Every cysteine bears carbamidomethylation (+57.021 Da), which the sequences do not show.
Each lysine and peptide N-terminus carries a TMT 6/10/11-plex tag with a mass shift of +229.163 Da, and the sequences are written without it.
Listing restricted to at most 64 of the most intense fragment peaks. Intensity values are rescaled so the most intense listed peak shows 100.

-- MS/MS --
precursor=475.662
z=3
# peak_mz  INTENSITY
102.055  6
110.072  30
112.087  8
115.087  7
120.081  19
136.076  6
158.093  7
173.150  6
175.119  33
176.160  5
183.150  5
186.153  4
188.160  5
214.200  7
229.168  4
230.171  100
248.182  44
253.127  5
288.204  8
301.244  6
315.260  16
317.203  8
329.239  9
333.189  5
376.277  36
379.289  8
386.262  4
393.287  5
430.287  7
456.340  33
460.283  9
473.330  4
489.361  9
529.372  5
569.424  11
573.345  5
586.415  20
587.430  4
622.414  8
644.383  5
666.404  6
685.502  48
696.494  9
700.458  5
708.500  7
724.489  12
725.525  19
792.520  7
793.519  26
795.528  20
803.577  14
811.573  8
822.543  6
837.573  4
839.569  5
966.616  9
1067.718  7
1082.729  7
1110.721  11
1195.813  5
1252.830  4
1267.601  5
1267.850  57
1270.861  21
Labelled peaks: y1 at 376.277, y2 at 489.361, y3 at 586.415, y4 at 700.458, y7 at 1082.729, b2 at 456.340, b3 at 569.424, b4 at 725.525, b5 at 839.569, b4-17 at 708.500, b5-17 at 822.543, a1 at 315.260, a5 at 811.573, imm(R-17) at 112.087, intact tag at 230.171
Suggested sequence: IIIRNPIK (99%)
Modified residues: only the fixed ones | Chemical formula: C61[13C]8H123N15[15N]2O14 | Monoisotopic mass: 1423.9644 Da | Bonds covered: 7 of 7 | Species: Homo sapiens | Measured neutral mass: 1423.964 Da | Order not shown by the fragments: none

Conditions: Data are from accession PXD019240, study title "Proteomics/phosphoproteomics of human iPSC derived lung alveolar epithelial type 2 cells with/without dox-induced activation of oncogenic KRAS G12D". Origin (species): Homo sapiens. Experimental condition: strain: iPSC line with NKX2-1 GFP and SFTPC tdTomato reporters; material: iPSC-derived alveolar epithelial type 2 cells; genotype: doxycycline-inducible KRAS G12D in AAVS1; extract: whole proteome; tmt mix: doxycycline vs vehicle. Protein cleavage by trypsin. The spectra were recorded on Q Exactive HF-X. These are deconvoluted peaks, so an ion of higher charge, the precursor included, can appear at its 1+ m/z.